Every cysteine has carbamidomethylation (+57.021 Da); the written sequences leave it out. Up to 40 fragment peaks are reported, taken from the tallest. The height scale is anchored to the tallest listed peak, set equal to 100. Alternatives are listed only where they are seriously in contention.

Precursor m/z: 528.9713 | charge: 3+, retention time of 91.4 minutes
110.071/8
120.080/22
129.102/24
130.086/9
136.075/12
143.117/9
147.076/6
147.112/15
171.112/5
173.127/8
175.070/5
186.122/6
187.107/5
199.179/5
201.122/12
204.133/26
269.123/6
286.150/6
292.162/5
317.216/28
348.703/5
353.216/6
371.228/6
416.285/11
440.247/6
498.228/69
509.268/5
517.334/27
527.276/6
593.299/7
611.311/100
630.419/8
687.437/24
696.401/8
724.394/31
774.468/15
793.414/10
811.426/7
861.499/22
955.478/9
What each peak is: 147.112 = y1 +K | 204.133 = y2 +G | 317.216 = y3 +I | 416.285 = y4 +V | 517.334 = y5 +T | 630.419 = y6 +I | 687.437 = y7 +G | 774.468 = y8 +S | 861.499 = y9 +S | 286.150 = b2 +ER | 498.228 = b4 +PD | 611.311 = b5 +L | 724.394 = b6 +L | 811.426 = b7 +S | 955.478 = b9 +SG | 129.102 = y1-H2O | 130.086 = y1-NH3 | 186.122 = y2-H2O | 187.107 = y2-NH3 | 269.123 = b2-NH3 | 593.299 = b5-H2O | 793.414 = b7-H2O | 696.401 = a6 | 143.117 = internal GI-CO | 147.076 = internal SS-CO | 171.112 = internal GI | 173.127 = internal LS-CO | 175.070 = internal SS | 201.122 = internal LS | 371.228 = internal GITV
Candidates, best first:
1) ERPDLLSSGITVIGK - confident, 99%
Mods: none
Chemical formula: C69H121N19O23
Backbone bonds with an ion: 12 of 14
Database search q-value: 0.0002
Precursor neutral mass: 1583.892 Da

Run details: The digestion used trypsin. Mass spectrometer Q Exactive Plus, fragmentation HCD.